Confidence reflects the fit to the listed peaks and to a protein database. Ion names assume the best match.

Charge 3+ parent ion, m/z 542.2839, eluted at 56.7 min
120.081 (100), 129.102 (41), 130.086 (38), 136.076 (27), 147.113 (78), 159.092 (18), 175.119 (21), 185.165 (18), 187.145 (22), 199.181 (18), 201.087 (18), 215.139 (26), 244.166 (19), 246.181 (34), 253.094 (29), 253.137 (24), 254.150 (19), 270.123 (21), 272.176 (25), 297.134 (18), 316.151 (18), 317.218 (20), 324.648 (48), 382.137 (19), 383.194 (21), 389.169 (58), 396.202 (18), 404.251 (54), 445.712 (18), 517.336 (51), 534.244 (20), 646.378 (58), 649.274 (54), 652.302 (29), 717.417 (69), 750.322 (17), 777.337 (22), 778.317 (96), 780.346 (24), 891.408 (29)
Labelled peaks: y1 = 147.113 | y2 = 246.181 | y3 = 317.218 | y4 = 404.251 | y5 = 517.336 | y6 = 646.378 | y7 = 717.417 | y1-H2O = 129.102 | y1-NH3 = 130.086 | b2-H2O = 297.134 | b3-H2O = 396.202 | b4-NH3 = 534.244 | b5-NH3 = 649.274 | b5-H2O++ = 324.648 | b6-H2O = 777.337 | b6-NH3 = 778.317 | b6-H2O++ = 389.169 | b7-NH3 = 891.408 | b7-H2O++ = 445.712 | internal AE = 201.087 | internal HD = 253.094 | internal HDE = 382.137 | immonium W = 159.092
Candidate peptides:
* QWVHDELAELSAVK, 99%
Formula: C73H113N19O23
Monoisotopic mass: 1623.8257 Da
Mass error: +2.6 ppm
Bond coverage: 7 of 13
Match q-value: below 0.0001
Stretches of unproven order: Q1-L7

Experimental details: Enzymatic digestion was performed using trypsin. MS2 fragmentation method: HCD.